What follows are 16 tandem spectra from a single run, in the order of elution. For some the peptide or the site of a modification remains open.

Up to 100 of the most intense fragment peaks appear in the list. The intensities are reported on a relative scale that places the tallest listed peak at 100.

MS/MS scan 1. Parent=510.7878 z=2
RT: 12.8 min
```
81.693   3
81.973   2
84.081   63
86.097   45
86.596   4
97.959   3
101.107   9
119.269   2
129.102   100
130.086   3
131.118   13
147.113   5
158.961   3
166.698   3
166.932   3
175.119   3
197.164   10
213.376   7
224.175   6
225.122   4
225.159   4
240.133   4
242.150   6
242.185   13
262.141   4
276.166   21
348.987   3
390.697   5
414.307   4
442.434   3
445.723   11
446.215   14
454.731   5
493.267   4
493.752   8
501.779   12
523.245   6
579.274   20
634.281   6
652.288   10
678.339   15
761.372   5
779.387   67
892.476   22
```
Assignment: KLTVSSETR - confident
Peak identities:
175.119  y1+ +R
276.166  y2+ +T
579.274  y5+ +SSE
678.339  y6+ +V
779.387  y7+ +T
892.476  y8+ +L
242.185  b2+ +KL
761.372  y7-H2O+
224.175  b2-H2O+
225.159  b2-NH3+
101.107  a1+
501.779  precursor-H2O++
84.081  immonium K-NH3
86.097  immonium L/I

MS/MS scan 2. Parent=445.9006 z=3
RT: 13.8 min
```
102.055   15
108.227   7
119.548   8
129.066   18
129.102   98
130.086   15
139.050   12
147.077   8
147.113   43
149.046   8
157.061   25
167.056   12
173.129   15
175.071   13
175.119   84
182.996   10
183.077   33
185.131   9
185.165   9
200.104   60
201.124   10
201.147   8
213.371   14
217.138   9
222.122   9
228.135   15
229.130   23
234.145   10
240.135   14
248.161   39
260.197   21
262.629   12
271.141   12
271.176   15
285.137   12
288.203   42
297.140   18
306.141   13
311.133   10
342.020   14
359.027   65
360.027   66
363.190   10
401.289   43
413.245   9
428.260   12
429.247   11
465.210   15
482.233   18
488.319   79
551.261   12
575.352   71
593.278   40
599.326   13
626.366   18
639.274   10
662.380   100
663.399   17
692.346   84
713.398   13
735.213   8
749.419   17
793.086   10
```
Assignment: EKQNSSSSSIIR - confident
Peak identities:
175.119  y1+ +R
288.203  y2+ +I
401.289  y3+ +I
201.147  y3++
488.319  y4+ +S
575.352  y5+ +S
662.380  y6+ +S
749.419  y7+ +S
271.176  y2-NH3+
240.135  b2-H2O+
482.233  b4-H2O+
285.137  b5-H2O++
102.055  a1+

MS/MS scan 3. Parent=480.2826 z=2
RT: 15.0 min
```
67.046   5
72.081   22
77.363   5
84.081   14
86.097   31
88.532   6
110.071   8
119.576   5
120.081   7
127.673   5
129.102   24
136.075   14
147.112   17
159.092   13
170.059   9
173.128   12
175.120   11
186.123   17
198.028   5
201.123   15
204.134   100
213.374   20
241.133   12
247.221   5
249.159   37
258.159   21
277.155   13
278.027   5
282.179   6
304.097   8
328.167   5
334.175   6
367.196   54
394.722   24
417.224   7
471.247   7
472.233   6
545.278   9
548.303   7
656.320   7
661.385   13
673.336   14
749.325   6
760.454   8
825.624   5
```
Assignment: none found

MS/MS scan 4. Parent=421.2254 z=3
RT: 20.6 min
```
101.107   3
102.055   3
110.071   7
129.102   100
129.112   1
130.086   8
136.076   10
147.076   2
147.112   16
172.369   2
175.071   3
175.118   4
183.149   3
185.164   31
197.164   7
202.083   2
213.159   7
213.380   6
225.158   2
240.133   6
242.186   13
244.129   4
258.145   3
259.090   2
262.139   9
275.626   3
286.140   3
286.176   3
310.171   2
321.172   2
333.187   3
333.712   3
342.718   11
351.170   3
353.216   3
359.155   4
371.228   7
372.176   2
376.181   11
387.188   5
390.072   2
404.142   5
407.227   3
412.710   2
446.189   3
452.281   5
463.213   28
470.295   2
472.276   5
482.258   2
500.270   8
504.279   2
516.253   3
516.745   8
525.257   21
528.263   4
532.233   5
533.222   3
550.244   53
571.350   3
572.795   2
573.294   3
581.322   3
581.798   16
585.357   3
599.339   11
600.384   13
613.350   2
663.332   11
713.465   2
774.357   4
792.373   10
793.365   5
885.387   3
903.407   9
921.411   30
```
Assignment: KEISLPSSASDK - leaning
Peak identities:
147.112  y1+ +K
262.139  y2+ +D
258.145  b2+ +KE
371.228  b3+ +I
571.350  b5+ +SL
286.176  b5++
129.102  y1-H2O+
130.086  y1-NH3+
244.129  y2-H2O+
240.133  b2-H2O+
353.216  b3-H2O+
101.107  a1+
102.055  immonium E

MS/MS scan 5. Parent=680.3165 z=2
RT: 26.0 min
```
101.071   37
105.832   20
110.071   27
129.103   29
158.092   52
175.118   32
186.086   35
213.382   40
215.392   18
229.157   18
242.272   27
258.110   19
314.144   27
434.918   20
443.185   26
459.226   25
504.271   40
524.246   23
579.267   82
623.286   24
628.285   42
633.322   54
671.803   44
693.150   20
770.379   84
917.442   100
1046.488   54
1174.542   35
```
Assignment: unassigned

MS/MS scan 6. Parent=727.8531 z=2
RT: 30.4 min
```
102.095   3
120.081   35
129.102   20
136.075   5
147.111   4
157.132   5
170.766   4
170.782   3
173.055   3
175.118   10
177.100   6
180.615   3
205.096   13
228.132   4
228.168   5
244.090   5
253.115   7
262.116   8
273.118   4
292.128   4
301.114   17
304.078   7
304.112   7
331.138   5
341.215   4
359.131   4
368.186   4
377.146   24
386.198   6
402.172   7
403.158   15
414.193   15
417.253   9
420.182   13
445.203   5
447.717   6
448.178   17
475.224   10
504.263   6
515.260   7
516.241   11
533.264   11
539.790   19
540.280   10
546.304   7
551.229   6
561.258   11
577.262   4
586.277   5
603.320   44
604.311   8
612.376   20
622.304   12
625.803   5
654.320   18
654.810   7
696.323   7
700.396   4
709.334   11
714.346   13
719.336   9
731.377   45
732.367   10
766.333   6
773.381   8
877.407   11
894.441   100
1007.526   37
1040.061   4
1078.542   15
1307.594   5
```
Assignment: FGGDALYQGENRK - confident
Peak identities:
147.111  y1+ +K
417.253  y3+ +NR
546.304  y4+ +E
603.320  y5+ +G
731.377  y6+ +Q
894.441  y7+ +Y
447.717  y7++
1007.526  y8+ +L
504.263  y8++
1078.542  y9+ +A
539.790  y9++
625.803  y11++ +GD
654.320  y12++ +G
205.096  b2+ +FG
262.116  b3+ +G
377.146  b4+ +D
448.178  b5+ +A
561.258  b6+ +L
654.810  b12++
129.102  y1-H2O+
714.346  y6-NH3+
877.407  y7-NH3+
359.131  b4-H2O+
177.100  a2+
420.182  a5+
719.336  precursor-NH3++
173.055  int. GD
244.090  int. EN
292.128  int. YQ
301.114  int. GEN
120.081  immonium F
136.075  immonium Y

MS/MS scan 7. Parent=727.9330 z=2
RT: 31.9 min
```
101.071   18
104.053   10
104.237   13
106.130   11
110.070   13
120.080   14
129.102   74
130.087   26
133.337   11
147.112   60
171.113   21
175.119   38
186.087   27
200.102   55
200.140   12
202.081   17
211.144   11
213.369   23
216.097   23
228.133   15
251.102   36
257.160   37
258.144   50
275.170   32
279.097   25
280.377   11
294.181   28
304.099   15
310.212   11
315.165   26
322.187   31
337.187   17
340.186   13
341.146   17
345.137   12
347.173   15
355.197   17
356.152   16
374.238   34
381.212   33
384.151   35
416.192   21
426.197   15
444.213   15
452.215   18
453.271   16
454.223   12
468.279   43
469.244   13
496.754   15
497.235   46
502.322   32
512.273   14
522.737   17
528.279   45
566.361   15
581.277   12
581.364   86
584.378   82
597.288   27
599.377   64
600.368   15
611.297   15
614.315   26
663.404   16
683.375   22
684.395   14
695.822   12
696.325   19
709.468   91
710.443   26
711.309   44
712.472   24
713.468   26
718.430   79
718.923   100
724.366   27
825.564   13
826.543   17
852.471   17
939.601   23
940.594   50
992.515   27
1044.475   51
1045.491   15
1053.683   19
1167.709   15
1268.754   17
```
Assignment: none found

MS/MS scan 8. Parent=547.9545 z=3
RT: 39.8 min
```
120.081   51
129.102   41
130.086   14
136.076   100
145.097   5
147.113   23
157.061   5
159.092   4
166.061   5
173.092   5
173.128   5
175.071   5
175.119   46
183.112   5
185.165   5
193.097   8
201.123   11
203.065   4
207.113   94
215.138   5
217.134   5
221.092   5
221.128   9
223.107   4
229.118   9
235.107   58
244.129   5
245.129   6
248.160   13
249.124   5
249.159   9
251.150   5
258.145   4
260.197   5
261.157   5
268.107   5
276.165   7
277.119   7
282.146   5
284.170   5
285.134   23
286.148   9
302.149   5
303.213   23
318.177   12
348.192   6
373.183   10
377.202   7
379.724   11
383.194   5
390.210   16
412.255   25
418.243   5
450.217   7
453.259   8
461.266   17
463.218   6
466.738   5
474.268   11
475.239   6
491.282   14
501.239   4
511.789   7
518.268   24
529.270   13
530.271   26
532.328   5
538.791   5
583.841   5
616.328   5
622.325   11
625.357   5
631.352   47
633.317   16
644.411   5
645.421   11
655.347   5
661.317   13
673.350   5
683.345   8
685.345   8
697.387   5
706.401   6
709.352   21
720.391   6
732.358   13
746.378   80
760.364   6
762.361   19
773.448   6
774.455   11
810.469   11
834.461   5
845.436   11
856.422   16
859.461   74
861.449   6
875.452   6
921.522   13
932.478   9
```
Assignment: SDDKKVIFSMSGVTK - fairly confident
Peak identities:
147.113  y1+ +K
248.160  y2+ +T
491.282  y5+ +SGV
622.325  y6+ +M
709.352  y7+ +S
856.422  y8+ +F
203.065  b2+ +SD
673.350  b6+
129.102  y1-H2O+
130.086  y1-NH3+
655.347  b6-H2O+
175.071  a2+
120.081  immonium F
Another precursor seems to contribute: AYLDLQNTR, 2+, precursor 547.28. Ions: y1+ 175.119, b2+ 235.107, y2+ 276.165, b3+ 348.192, y3+ 390.210, b4+ 463.218, y4+ 518.268, y5+ 631.352, y6+ 746.378, y7+ 859.461

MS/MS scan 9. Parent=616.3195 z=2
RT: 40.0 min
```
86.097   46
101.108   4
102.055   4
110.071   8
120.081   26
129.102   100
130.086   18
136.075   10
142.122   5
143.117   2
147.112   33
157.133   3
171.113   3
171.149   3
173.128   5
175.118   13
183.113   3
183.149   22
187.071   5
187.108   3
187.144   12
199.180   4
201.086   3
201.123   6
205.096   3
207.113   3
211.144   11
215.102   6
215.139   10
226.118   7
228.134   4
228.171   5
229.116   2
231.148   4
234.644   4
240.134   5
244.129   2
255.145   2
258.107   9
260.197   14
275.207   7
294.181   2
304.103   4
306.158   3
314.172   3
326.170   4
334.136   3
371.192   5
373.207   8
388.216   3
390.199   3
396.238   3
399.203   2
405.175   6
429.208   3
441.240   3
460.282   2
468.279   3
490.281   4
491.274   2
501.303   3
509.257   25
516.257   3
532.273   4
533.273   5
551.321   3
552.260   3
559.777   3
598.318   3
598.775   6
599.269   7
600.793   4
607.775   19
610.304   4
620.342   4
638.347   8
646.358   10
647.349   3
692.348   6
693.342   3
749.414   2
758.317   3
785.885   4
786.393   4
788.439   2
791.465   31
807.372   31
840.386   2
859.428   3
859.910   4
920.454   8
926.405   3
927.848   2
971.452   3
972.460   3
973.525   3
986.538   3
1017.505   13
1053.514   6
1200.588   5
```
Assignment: LTPIDSDTEIK - fairly confident
Peak identities:
147.112  y1+ +K
260.197  y2+ +I
490.281  y4+ +TE
692.348  y6+ +SD
807.372  y7+ +D
920.454  y8+ +I
1017.505  y9+ +P
509.257  y9++
559.777  y10++ +T
215.139  b2+ +LT
129.102  y1-H2O+
130.086  y1-NH3+
294.181  b3-H2O+
187.144  a2+
326.170  int. PID
86.097  immonium L/I
101.108  immonium K
102.055  immonium E

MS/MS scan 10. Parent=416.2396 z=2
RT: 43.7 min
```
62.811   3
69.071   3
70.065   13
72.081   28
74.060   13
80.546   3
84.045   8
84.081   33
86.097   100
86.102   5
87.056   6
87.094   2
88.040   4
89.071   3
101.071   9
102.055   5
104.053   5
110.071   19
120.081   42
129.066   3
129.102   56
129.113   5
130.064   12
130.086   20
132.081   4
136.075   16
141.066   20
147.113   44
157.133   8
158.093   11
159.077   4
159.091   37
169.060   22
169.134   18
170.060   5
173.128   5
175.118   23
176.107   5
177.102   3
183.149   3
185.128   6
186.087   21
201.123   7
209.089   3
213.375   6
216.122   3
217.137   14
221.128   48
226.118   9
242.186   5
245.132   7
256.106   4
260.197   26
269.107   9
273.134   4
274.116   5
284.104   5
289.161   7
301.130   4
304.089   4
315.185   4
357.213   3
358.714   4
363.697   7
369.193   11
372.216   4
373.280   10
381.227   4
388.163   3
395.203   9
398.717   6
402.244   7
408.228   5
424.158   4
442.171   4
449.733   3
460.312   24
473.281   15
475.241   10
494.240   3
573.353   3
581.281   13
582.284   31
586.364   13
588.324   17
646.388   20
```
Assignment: ANWSILK - leaning
Peak identities:
147.113  y1+ +K
260.197  y2+ +L
373.280  y3+ +I
460.312  y4+ +S
646.388  y5+ +W
186.087  b2+ +AN
129.102  y1-H2O+
130.086  y1-NH3+
242.186  y2-H2O+
315.185  y5-NH3++
169.060  b2-NH3+
442.171  b4-NH3+
158.093  a2+
388.163  int. NWS
84.081  immonium K-NH3
86.097  immonium L/I
87.056  immonium N
159.091  immonium W

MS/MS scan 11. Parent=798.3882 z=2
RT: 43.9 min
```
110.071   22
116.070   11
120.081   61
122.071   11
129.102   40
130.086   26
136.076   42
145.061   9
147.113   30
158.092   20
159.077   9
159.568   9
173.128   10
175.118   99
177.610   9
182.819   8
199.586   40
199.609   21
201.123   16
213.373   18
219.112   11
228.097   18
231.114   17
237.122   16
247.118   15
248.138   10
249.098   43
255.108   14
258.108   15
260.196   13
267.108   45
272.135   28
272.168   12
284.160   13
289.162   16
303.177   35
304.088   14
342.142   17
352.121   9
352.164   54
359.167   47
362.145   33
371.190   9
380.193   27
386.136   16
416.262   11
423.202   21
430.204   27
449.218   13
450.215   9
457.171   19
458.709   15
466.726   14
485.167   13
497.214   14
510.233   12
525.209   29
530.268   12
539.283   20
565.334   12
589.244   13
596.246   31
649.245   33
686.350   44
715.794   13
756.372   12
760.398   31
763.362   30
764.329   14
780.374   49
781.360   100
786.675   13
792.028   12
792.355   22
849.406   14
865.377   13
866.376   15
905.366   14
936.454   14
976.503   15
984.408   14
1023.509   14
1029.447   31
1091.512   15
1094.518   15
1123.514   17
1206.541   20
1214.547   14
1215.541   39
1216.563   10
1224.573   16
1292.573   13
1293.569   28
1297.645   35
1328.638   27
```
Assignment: no peptide assigned

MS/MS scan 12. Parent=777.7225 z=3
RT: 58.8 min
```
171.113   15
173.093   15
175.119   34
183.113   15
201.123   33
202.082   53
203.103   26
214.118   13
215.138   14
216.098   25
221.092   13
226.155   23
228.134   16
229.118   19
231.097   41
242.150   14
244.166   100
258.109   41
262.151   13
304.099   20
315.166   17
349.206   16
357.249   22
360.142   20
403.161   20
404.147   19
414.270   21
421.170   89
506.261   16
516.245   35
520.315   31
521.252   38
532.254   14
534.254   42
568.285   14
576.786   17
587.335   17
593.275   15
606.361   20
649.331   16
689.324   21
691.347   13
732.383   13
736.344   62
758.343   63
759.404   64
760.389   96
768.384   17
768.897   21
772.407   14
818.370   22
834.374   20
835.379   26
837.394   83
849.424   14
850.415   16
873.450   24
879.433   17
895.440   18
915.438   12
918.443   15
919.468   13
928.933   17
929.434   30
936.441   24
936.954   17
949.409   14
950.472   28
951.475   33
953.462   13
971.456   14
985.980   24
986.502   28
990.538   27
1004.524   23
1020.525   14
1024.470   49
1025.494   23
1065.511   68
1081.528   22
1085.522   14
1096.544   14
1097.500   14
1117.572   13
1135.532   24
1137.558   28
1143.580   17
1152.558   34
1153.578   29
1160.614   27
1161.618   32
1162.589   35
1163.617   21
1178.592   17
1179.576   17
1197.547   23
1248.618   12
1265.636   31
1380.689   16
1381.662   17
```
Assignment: SNLSVDHLSQALDLTSQGDTTK at M+1 - fairly confident
Peak identities:
349.206  y3+ +TTK
521.252  y5+ +GD
736.344  y7+ +SQ
837.394  y8+ +T
950.472  y9+ +L
1065.511  y10+ +D
1178.592  y11+ +L
915.438  y17++
202.082  b2+ +SN
315.166  b3+ +L
953.462  b9+
1081.528  b10+ +Q
1152.558  b11+ +A
576.786  b11++
1265.636  b12+ +L
1380.689  b13+ +D
849.424  b8-NH3+
936.441  b9-NH3+
532.254  b10-H2O++
1135.532  b11-NH3+
1248.618  b12-NH3+
951.475  y9+ M+1

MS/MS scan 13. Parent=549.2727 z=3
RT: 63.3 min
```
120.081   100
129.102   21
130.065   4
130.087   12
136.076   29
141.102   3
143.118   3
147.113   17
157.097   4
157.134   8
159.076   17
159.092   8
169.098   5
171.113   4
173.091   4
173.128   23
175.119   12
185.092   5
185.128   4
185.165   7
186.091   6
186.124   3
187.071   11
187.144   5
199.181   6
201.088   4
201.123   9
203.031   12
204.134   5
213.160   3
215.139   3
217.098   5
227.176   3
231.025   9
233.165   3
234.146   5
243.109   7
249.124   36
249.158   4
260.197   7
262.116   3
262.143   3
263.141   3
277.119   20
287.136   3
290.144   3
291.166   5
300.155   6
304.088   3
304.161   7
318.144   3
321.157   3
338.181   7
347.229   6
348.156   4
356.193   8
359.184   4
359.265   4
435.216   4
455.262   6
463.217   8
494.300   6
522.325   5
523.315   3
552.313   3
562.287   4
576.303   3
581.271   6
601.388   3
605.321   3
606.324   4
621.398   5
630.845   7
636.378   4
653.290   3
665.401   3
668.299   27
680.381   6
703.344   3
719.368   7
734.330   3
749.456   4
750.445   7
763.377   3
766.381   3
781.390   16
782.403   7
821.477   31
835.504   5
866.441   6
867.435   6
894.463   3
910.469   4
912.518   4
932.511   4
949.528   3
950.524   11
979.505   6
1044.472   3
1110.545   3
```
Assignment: TVTSFSELLSNEYR - fairly confident
Peak identities:
175.119  y1+ +R
338.181  y2+ +Y
581.271  y4+ +NE
668.299  y5+ +S
781.390  y6+ +L
894.463  y7+ +L
1110.545  y9+ +SE
201.123  b2+ +TV
321.157  y2-NH3+
763.377  y6-H2O+
734.330  b7-H2O+
173.128  a2+
120.081  immonium F
136.076  immonium Y
Another precursor seems to contribute: NQIVPLLFNNTVSGK, 3+, precursor 548.64. Ions: y1+ 147.113, y2+ 204.134, b2+ 243.109, y3+ 291.166, b3+ 356.193, b4+ 455.262, b5+ 552.313, y6+ 605.321, b6+ 665.401, y7+ 719.368, y8+ 866.441

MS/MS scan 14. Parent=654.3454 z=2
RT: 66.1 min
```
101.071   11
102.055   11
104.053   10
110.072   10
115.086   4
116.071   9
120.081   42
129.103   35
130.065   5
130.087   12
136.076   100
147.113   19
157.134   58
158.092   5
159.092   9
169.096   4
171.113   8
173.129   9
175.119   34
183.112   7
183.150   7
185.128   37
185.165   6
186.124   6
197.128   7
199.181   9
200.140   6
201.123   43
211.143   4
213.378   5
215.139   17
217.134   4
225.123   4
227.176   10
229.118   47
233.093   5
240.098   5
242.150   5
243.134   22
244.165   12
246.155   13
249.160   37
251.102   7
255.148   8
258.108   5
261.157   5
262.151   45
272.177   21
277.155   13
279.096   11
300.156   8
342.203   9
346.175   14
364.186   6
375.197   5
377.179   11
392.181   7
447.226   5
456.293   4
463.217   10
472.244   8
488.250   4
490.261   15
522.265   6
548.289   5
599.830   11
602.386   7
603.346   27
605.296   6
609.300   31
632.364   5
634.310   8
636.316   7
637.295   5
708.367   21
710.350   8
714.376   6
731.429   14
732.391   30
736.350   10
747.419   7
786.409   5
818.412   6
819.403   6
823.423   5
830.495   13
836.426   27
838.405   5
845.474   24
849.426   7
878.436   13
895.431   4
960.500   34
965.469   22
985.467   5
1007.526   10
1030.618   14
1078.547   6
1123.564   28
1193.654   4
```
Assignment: MTLLLMAAGSGSR - leaning
Peak identities:
175.119  y1+ +R
262.151  y2+ +S
463.217  y5+ +GSG
605.296  y7+ +AA
736.350  y8+ +M
849.426  y9+ +L
233.093  b2+ +MT
346.175  b3+ +L
845.474  b8+
158.092  y1-NH3+
104.053  immonium M
Another precursor seems to contribute: DLLEQVSFEAR, 2+, precursor 653.84. Ions: b2+ 229.118, y2+ 246.155, b3+ 342.203, y3+ 375.197, y4+ 522.265, y5+ 609.300, y6+ 708.367, y7+ 836.426, y8+ 965.469, y9+ 1078.547

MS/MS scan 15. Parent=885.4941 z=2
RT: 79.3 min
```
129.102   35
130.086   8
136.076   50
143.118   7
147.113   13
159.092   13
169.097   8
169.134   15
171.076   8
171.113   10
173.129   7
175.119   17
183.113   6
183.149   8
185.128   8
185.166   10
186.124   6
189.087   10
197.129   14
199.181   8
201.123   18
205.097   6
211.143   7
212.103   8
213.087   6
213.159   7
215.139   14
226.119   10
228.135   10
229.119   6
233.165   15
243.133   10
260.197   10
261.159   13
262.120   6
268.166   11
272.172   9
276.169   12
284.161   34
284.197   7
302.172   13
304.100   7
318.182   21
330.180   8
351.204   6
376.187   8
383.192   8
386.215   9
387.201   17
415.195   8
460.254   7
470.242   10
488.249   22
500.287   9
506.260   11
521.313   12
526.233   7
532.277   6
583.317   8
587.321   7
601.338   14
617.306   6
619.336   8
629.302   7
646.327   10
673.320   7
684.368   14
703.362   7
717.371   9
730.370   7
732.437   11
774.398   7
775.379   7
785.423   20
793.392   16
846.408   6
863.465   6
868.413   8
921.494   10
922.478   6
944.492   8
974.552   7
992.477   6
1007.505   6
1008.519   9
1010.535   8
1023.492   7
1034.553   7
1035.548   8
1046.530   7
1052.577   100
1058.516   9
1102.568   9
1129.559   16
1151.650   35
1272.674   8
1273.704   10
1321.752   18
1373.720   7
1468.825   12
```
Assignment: TSIFGIVPAVTYNFKL - confident
Peak identities:
260.197  y2+ +KL
521.313  y4+ +NF
684.368  y5+ +Y
785.423  y6+ +T
1052.577  y9+ +PAV
1151.650  y10+ +V
1321.752  y12+ +GI
1468.825  y13+ +F
189.087  b2+ +TS
302.172  b3+ +I
506.260  b5+ +FG
1035.548  y9-NH3+
171.076  b2-H2O+
284.161  b3-H2O+
488.249  b5-H2O+
601.338  b6-H2O+
268.166  int. VPA
318.182  int. IFG
526.233  int. TYNF
532.277  int. PAVTY
136.076  immonium Y

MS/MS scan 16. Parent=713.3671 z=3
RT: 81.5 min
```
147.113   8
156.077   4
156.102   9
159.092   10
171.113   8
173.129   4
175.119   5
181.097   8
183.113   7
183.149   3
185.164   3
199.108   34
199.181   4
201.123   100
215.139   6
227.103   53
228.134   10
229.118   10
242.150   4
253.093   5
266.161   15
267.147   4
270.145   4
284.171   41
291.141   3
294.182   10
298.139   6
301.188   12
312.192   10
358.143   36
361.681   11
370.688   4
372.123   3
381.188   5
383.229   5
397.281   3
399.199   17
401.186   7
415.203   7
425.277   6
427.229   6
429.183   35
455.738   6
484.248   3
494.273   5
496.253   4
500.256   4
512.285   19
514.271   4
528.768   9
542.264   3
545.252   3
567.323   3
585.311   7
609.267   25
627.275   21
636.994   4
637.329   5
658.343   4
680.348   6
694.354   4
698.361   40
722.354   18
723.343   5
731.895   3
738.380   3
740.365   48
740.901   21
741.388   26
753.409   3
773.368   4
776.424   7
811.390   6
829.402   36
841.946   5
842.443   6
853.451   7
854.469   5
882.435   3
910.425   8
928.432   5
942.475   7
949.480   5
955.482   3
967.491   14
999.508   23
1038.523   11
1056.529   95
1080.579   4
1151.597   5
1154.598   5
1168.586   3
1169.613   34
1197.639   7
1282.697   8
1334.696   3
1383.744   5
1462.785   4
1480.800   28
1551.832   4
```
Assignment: no peptide assigned

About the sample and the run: The sample material stems from Maribacter sp. MAR_2009_72. Sample details: strain: MAR_2009_72 (DSM 29384); material: cells; medium: HaHa_100V with 0.3 g/L casamino acids; treatment: galactose; dose: 2 g/L; time: harvest at OD600 0.25. Proteins were subjected to digestion with trypsin. The fragmentation method was HCD, and the measurements were made on Q Exactive HF.